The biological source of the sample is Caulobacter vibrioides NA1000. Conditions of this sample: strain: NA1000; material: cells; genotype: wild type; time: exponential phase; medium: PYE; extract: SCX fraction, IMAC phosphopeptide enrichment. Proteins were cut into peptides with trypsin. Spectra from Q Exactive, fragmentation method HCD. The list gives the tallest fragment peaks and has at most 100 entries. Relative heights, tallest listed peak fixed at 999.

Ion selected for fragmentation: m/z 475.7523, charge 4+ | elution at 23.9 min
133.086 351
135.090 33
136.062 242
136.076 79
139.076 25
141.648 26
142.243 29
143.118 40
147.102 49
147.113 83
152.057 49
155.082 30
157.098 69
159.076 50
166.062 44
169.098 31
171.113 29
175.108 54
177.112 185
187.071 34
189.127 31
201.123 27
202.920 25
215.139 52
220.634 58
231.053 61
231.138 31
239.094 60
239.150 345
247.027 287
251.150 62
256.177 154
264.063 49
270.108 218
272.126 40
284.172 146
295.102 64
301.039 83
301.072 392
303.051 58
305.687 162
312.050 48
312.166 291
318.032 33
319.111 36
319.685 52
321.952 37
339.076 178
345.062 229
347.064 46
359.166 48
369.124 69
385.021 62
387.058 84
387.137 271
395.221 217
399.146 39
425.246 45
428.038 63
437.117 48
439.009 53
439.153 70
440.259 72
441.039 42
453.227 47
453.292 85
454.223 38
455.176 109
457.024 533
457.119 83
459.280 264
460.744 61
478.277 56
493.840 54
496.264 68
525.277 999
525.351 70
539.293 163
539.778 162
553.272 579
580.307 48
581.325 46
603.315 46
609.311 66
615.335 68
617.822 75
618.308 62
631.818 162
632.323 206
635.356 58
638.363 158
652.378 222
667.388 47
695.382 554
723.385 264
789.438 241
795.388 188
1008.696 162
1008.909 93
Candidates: no confident match
Precursor neutral mass: 1898.980 Da